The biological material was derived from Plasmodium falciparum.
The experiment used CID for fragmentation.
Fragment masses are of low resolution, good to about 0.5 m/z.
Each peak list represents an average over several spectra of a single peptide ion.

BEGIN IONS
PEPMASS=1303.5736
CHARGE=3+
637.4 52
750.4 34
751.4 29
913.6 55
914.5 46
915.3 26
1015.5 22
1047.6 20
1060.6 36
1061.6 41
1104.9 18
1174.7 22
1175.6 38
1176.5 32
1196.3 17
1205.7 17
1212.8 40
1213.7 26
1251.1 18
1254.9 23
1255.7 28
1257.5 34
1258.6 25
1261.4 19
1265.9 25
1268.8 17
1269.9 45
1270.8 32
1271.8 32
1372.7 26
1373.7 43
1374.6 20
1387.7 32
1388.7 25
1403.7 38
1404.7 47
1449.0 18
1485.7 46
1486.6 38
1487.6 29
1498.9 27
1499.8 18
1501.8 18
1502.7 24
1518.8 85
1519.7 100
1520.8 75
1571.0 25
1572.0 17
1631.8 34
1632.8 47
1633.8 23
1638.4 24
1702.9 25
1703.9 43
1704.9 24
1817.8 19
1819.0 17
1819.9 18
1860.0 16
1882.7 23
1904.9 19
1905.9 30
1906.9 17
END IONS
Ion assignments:
637.4	y5
750.4	y6 +I
913.6	y7 +Y
1060.6	y8 +F
1174.7	y9 +N
1403.7	y11 +DN
1518.8	y12 +D
1631.8	y13 +L
1702.9	y14 +A
1817.8	y15 +D
1904.9	y16 +S
1212.8	y20 2+
1015.5	b8
1372.7	b11 +EEV
1485.7	b12 +L
1196.3	b20 2+
1498.9	b25 2+
1175.6	b10-H3PO4
1387.7	b12-H3PO4
1501.8	b13-H3PO4 or y12-NH3
1176.5	b10-H3PO4 M+1
1388.7	b12-H3PO4 M+1
1486.6	b12 M+1
1519.7	y12 M+1
1819.0	y15 M+1
Candidates: {"T[+79.9663]KTFNVEDEEVLNEEFSDALDDNNFYINNYVK": "50%", "TKT[+79.9663]FNVEDEEVLNEEFSDALDDNNFYINNYVK": "45%"}